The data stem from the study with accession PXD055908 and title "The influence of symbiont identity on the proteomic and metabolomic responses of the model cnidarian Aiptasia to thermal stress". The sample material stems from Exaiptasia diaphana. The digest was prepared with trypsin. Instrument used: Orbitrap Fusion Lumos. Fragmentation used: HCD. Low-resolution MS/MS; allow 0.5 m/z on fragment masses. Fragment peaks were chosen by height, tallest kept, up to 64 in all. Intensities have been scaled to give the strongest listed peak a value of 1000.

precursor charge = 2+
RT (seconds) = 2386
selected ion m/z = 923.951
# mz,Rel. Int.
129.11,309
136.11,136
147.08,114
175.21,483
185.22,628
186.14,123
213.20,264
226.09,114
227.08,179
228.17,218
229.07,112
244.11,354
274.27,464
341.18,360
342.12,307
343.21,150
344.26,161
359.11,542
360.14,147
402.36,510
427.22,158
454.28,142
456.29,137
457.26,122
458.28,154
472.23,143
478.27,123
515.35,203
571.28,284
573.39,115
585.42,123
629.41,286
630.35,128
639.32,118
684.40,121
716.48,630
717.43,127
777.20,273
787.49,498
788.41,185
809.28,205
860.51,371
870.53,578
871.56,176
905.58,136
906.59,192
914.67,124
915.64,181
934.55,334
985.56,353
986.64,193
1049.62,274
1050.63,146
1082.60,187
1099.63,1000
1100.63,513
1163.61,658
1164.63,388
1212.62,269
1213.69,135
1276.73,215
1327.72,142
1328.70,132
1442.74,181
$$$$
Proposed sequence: LVQDDINDM(ox)ASNIQVR
Match probability: 0.99
Alternatives: nothing close
Modified residues: oxidation on M9
Molecular formula: C75H127N23O29S
Explained intensity: 44%
Bonds covered: 14 of 15
Protein match: beta-N-acetylhexosaminidase (A0A913Y0Z2)
Taxon: Exaiptasia diaphana
Neutral mass: 1845.887 Da
Order not fixed by the main ion series: L1-V2
Matched peaks: {"y10": 1163.61, "y6": 716.48, "a2": 185.22, "y3": 402.36, "y7": 787.49, "y1": 175.21, "y2": 274.27, "y10 iso1": 1164.63, "b3": 341.18, "y8": 934.55, "y5": 629.41, "b5": 571.28, "y9": 1049.62, "b2": 213.20, "y11": 1276.73, "y4": 515.35, "y7 iso1": 788.41, "y9 iso1": 1050.63, "b4": 456.29, "y5 iso1": 630.35, "y6 iso1": 717.43, "b6": 684.40}